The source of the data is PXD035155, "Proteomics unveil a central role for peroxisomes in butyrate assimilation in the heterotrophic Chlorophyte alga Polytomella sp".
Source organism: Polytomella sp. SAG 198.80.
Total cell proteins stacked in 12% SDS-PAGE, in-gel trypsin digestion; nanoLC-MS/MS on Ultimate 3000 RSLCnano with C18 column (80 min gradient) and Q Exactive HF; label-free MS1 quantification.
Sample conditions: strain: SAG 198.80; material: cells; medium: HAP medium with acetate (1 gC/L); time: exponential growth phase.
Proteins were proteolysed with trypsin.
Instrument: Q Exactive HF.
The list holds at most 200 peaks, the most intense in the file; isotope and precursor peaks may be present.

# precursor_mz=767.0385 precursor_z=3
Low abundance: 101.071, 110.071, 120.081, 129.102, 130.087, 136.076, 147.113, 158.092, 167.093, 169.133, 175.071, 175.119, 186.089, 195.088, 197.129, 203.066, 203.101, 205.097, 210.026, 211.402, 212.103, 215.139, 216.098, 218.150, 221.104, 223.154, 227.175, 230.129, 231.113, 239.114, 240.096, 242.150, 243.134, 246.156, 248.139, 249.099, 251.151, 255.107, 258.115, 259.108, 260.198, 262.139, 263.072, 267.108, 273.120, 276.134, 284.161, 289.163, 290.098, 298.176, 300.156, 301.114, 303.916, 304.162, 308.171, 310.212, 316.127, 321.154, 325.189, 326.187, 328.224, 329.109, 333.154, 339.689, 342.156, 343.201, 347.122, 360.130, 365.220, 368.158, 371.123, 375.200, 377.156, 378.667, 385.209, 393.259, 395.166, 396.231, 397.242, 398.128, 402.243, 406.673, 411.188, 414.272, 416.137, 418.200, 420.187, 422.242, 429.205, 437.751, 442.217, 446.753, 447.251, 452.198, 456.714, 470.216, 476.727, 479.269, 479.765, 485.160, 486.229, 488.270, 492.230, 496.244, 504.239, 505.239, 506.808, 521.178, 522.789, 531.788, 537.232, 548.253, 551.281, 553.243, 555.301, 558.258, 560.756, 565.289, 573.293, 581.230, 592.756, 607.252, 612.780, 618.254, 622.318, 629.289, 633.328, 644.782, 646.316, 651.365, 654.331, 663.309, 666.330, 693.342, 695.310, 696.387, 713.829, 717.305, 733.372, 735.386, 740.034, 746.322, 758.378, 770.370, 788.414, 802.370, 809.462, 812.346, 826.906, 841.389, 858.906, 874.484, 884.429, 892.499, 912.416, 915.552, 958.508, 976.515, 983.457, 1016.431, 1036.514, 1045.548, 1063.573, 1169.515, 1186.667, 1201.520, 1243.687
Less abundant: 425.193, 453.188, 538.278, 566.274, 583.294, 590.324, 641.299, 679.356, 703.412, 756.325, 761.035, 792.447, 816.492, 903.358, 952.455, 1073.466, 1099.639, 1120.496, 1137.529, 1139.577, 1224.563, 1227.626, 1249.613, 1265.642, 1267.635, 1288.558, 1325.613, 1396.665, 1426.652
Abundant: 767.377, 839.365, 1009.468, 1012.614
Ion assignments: 175.119 -> y1, 246.156 -> y2, 375.200 -> y3, 504.239 -> y4, 641.299 -> y5, 321.154 -> y5 2+, 756.325 -> y6, 378.667 -> y6 2+, 903.358 -> y7, 1016.431 -> y8, 1073.466 -> y9, 537.232 -> y9 2+, 1201.520 -> y10, 1288.558 -> y11, 644.782 -> y11 2+, 695.310 -> y12 2+, 802.370 -> y14 2+, 858.906 -> y15 2+, 276.134 -> b2, 333.154 -> b3, 470.216 -> b4, 583.294 -> b5, 696.387 -> b6, 809.462 -> b7, 158.092 -> y1-NH3, 486.229 -> y4-H2O, 839.365 -> y7-CH4SO, 1009.468 -> y9-CH4SO, 505.239 -> y9-CH4SO 2+, 1137.529 -> y10-CH4SO, 592.756 -> y10-NH3 2+, 1224.563 -> y11-CH4SO, 612.780 -> y11-CH4SO 2+, 1325.613 -> y12-CH4SO, 663.309 -> y12-CH4SO 2+, 1426.652 -> y13-CH4SO, 770.370 -> y14-CH4SO 2+, 259.108 -> b2-NH3, 316.127 -> b3-NH3, 452.198 -> b4-H2O, 453.188 -> b4-NH3, 565.289 -> b5-H2O, 566.274 -> b5-NH3, 679.356 -> b6-NH3, 339.689 -> b6-H2O 2+, 792.447 -> b7-NH3, 396.231 -> b7-H2O 2+, 892.499 -> b8-H2O, 446.753 -> b8-H2O 2+, 447.251 -> b8-NH3 2+, 1265.642 -> b12-H2O, 633.328 -> b12-H2O 2+, 101.071 -> a1, 248.139 -> a2, 442.217 -> a4, 555.301 -> a5, 761.035 -> p-H2O 3+, 255.107 -> int(SQG-H2O), 273.120 -> int(SQG), 308.171 -> int(GHI), 310.212 -> int(ILT-H2O), 328.224 -> int(ILT), 342.156 -> int(FGH), 110.071 -> imm. H, 120.081 -> imm. F
Proposed peptides:
1) QFGHIILTTSQGIM(ox)DHEEAR, probability 0.99
Modifications: oxidation on M14
Elemental formula: C98H155N29O33S
Theoretical neutral mass: 2298.1063 Da
Explained intensity: 48%
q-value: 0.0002
Precursor neutral mass: 2298.094 Da
Residues whose order the peaks leave open: Q1-F2
Probable second peptide in the scan: HEQGEIFAAEGFAK [z=2] - 147.113 -> y1, 218.150 -> y2, 267.108 -> b2, 365.220 -> y3, 395.166 -> b3, 422.242 -> y4, 551.281 -> y5, 581.230 -> b5, 622.318 -> y6, 912.416 -> b8, 983.457 -> b9, 1139.577 -> y11, 1169.515 -> b11, 1267.635 -> y12, 1396.665 -> y13